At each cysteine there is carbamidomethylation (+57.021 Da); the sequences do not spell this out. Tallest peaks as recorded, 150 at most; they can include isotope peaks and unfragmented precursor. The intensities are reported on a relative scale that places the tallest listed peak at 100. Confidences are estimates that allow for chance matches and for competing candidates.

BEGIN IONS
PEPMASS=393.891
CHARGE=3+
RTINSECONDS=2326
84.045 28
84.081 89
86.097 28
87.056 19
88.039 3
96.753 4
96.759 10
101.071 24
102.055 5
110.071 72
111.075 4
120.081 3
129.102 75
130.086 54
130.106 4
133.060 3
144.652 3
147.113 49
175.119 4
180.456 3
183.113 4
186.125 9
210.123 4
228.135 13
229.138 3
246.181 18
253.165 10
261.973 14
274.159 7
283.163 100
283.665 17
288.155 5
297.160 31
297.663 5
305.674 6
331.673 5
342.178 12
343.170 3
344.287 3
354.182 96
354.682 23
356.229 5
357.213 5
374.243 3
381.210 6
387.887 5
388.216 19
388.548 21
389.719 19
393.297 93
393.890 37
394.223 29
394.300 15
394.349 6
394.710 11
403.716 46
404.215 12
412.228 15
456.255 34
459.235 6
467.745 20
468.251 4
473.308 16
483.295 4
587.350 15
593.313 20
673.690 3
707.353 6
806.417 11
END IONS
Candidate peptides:
#1 IRADHNVQVK | secure
Modifications: none
Formula: C50H86N18O15
Theoretical neutral mass: 1178.6520 Da
Bonds covered: 6 of 9
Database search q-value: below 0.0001
Measured neutral mass: 1178.651 Da
Stretches of unproven order: I1-D4
Fragment annotation: 84.05 imm(Q-NH3), 84.08 imm(K-NH3), 86.10 imm(L/I), 87.06 imm(N), 88.04 imm(D), 101.07 imm(Q), 110.07 imm(H), 111.08 imm(H)+i, 129.10 y1-H2O, 130.09 y1-NH3, 130.11 y1-H2O+i, 147.11 y1, 228.14 int VQ, 229.14 int VQ+i, 246.18 y2, 253.17 b2-NH3, 288.16 b5-H2O²⁺, 297.16 b5²⁺, 297.66 b5²⁺+i, 342.18 int NVQ, 343.17 int RAD, 354.18 b6²⁺, 354.68 b6²⁺+i, 356.23 y3-H2O, 357.21 y3-NH3, 374.24 y3, 387.89 p-H2O³⁺, 388.22 p-NH3³⁺, 388.55 p-NH3³⁺+i, 393.89 p³⁺, 394.22 p³⁺+i, 403.72 b7²⁺, 404.22 b7²⁺+i, 456.26 b4, 459.24 b8-NH3²⁺, 467.75 b8²⁺, 468.25 b8²⁺+i, 473.31 y4, 587.35 y5, 593.31 b5, 707.35 b6, 806.42 b7

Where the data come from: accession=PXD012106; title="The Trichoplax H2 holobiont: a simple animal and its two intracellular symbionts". In terms of species, the sample is from Trichoplax sp. H2. The sample: material: whole animals. The enzyme used for digestion was trypsin. Spectra were acquired by HCD fragmentation; the instrument was Q Exactive.